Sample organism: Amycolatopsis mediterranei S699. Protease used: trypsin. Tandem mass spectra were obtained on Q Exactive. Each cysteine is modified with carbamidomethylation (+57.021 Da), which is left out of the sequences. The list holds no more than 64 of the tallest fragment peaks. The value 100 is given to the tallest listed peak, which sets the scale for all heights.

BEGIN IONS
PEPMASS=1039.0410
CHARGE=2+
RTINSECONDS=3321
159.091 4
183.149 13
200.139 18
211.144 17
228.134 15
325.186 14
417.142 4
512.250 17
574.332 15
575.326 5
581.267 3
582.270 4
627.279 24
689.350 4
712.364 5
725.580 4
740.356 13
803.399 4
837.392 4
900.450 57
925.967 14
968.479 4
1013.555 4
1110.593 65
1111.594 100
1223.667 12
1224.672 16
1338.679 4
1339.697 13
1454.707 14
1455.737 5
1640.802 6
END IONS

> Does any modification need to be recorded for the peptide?
None.

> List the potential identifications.
1. NLPLWDDLPIPNDTANLR (99%)

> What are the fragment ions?
immonium W 159.09
int LP-CO 183.15
a2 200.14
int LP 211.14
b2 228.13
b3 325.19
int WDD 417.14
int PLWD 512.25
y5 574.33
int PLWDD 627.28
y6 689.35
int PLWDDL 740.36
y7 803.40
b7-NH3 837.39
y8 900.45
y9 1013.56
y10 1110.59
y11 1223.67
y11 M+1 1224.67
y12 1338.68

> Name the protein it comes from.
Peroxynitrite isomerase (RAM_46240, A0A9R0UEC6), residues 23 to 40.

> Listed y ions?
y5, y6, y7, y8, y9, y10, y11 and y12.